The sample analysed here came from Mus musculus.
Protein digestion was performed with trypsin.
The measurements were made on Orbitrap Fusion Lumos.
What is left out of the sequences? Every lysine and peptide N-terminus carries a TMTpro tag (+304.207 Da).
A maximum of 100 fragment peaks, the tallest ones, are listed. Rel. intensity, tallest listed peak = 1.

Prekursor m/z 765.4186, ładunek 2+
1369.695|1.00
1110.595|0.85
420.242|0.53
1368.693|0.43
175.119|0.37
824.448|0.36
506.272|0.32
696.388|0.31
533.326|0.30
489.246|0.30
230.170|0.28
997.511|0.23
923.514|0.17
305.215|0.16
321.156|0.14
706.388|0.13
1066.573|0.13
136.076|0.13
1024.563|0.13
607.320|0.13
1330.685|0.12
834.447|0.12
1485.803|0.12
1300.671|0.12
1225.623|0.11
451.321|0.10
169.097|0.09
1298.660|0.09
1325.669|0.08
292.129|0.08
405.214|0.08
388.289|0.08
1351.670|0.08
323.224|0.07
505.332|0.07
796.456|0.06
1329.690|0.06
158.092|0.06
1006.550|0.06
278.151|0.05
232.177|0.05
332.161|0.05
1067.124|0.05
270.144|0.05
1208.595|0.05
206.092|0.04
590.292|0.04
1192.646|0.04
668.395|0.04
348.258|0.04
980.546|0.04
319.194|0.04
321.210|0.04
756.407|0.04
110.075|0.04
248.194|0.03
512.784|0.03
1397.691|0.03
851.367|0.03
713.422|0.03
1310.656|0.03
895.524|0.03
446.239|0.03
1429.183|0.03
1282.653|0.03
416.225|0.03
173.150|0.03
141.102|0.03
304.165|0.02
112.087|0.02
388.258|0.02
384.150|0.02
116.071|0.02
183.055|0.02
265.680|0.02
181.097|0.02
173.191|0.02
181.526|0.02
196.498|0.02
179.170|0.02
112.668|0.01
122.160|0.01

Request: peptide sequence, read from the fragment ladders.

The precursor at m/z 765.4186, charge 2+, has a neutral mass of 1528.823 Da.

y series, read from the C-terminus, starting from water plus a proton (19.018):
y1 175.119: +156.101 = R
y ion 506.272: +331.153 = an open gap
y ion 607.320: +101.048 = T
y ion 706.388: +99.068 = V
y ion 834.447: +128.059 = Q
y ion 997.511: +163.064 = Y
y ion 1110.595: +113.084 = L/I
Between the last y ion and the whole peptide (MH+): 419.23 = D with the terminal +304.21

Reading from the N-terminal end, the b series starts at a proton (1.007):
b1 420.242: +419.235 = D with the terminal +304.21
b2 533.326: +113.084 = L/I
b3 696.388: +163.062 = Y
b4 824.448: +128.060 = Q
b5 923.514: +99.066 = V
b6 1024.563: +101.049 = T
b8 1192.646: +168.083 = tentatively A + P, order unknown
Gap from the last b ion to MH+ - H2O: 319.17 = tentatively R + Y, order unknown

Joining the ladders at b 1192.646 and y 175.119: 163.07 = Y

The steps fix DLYQVT<168.083>YR, where a mass stands for residues that they leave open. L stands for leucine or isoleucine, which have the same mass.

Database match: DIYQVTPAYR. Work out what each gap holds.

168.083 = PA (calculated 168.090)
Calculated mass 1528.821 Da; observed 1528.823 Da.

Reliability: 0.99
Assigned peaks: 112.09 (imm. R-NH3); 136.08 (imm. Y); 141.10 (internal-PA-CO); 158.09 (y1-NH3); 169.10 (internal-PA); 175.12 (y1); 270.14 (internal-TPA); 292.13 (internal-YQ); 304.17 (y5^2); 305.22 (whole tag); 321.16 (y2-NH3); 332.16 (internal-PAY); 405.21 (internal-IYQ); 420.24 (b1); 489.25 (y4-NH3); 505.33 (a2); 506.27 (y4); 533.33 (b2); 590.29 (y5-NH3); 607.32 (y5); 668.40 (a3); 696.39 (b3); 706.39 (y6); 756.41 (precursor-H2O^2); 796.46 (a4); 824.45 (b4); 834.45 (y7); 895.52 (a5); 923.51 (b5); 997.51 (y8); 1006.55 (b6-H2O); 1024.56 (b6); 1110.60 (y9); 1192.65 (b8)